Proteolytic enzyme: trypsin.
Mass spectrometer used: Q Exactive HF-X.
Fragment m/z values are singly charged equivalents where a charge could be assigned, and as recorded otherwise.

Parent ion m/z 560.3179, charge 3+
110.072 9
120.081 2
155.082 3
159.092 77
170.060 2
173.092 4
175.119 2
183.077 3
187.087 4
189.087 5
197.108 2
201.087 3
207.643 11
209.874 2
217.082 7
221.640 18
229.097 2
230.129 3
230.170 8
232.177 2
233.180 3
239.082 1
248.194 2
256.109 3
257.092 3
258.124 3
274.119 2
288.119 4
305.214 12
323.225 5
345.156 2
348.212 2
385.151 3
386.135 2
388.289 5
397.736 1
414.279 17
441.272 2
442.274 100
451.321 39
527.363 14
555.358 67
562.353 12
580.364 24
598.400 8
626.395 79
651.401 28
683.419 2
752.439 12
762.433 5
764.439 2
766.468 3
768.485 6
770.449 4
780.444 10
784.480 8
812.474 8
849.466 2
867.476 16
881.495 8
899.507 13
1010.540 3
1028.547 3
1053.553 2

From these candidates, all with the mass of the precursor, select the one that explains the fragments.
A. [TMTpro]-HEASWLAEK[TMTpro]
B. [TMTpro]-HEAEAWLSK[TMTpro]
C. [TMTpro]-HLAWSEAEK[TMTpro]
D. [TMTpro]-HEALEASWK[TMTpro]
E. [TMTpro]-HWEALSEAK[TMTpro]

C fits best. Matching the b and y ions to the spectrum gives 6 for A, 3 for B, 13 for C, 3 for D and 5 for E.

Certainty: very high, 99%
Fragment matches:
mz,ion
442.274,b1
626.395,b3
159.092,immonium W
555.358,b2
451.321,y1
651.401,y3
580.364,y2
221.640,b1++
414.279,a1
867.476,y5
527.363,a2
899.507,b5
305.214,cleaved tag
562.353,y2-H2O
780.444,y4
110.072,immonium H
784.480,a4
598.400,a3
881.495,b5-H2O
812.474,b4
217.082,internal SE
189.087,internal SE-CO
762.433,y4-H2O
173.092,internal EA-CO
288.119,internal SEA
230.129,internal AW-CO
1010.540,b6-H2O
1028.547,b6
201.087,internal EA
258.124,internal AW
183.077,internal EA-H2O
256.109,internal WS-H2O
849.466,y5-H2O
1053.553,y6
274.119,internal WS
345.156,internal AWS
397.736,b4-H2O++